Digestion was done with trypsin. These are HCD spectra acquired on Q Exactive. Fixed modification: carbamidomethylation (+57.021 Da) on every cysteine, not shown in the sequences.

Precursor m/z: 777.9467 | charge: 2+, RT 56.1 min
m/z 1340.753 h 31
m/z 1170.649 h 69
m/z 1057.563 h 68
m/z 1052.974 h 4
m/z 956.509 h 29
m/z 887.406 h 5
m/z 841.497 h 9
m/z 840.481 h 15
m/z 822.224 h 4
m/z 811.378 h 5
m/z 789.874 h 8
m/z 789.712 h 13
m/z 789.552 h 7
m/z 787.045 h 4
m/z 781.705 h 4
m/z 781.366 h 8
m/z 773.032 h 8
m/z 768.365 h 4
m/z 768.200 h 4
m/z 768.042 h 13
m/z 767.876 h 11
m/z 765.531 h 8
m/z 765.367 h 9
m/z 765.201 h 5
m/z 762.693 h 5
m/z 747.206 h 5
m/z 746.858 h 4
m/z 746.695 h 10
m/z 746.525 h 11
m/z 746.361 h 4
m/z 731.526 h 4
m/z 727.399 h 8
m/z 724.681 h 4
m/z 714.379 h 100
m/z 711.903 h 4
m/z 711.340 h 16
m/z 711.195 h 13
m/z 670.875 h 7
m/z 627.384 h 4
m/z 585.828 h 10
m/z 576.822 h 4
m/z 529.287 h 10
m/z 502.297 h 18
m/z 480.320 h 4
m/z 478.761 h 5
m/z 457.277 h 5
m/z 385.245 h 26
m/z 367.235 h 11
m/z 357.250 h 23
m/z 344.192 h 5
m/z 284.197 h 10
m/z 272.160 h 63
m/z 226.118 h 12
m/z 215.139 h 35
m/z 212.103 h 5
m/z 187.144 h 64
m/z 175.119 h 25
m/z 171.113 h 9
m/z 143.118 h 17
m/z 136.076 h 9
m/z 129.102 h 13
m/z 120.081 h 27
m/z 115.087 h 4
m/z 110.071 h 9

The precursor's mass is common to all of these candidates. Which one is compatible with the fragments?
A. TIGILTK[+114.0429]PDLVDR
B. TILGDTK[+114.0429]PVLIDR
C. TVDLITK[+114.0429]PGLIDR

A, i.e. TIGILTK[+114.0429]PDLVDR. Matched b and y ions by option: 14 for A, 7 for B and 1 for C.

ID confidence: near certain, 99%
Assignments: 143.118 internal IG-CO | 171.113 internal IG | 175.119 y1 | 187.144 a2 | 215.139 b2 | 272.160 b3 | 284.197 internal IGI | 344.192 internal TK[+114.0429] | 357.250 a4 | 367.235 b4-H2O | 385.245 b4 | 457.277 internal LTK[+114.0429] | 478.761 y7(2+) | 480.320 b5-H2O | 502.297 y4 | 529.287 y8(2+) | 576.822 y9-H2O(2+) | 585.828 y9(2+) | 670.875 y11(2+) | 714.379 y6 | 956.509 y7 | 1057.563 y8 | 1170.649 y9 | 1340.753 y11